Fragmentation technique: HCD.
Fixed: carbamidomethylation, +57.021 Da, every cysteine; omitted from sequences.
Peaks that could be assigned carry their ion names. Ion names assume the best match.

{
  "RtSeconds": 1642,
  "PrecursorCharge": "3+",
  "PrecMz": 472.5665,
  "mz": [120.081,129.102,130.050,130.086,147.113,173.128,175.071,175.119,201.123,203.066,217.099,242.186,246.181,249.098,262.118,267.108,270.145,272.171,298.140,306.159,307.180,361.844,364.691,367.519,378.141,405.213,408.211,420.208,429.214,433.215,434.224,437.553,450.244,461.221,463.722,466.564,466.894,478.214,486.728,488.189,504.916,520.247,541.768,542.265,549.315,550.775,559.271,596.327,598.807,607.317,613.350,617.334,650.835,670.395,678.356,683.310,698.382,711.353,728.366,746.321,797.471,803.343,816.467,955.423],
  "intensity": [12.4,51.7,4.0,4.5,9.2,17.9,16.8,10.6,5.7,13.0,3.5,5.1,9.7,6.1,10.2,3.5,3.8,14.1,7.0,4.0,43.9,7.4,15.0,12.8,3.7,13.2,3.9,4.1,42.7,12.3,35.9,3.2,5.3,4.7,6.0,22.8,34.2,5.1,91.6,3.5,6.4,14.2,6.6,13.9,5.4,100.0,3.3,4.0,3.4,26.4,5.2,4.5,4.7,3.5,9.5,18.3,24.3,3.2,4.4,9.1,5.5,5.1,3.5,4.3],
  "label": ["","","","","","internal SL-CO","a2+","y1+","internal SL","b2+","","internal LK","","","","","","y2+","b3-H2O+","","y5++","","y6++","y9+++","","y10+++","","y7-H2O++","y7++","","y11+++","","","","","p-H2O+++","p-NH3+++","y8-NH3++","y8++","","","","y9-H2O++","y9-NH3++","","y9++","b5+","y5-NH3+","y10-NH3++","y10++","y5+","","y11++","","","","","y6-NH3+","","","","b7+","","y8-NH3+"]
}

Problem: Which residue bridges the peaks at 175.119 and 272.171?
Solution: The spacing of 97.052 matches proline (P), whose residue mass is 97.053.

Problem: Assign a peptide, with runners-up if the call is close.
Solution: DSLKDEDNARPR, probability 99%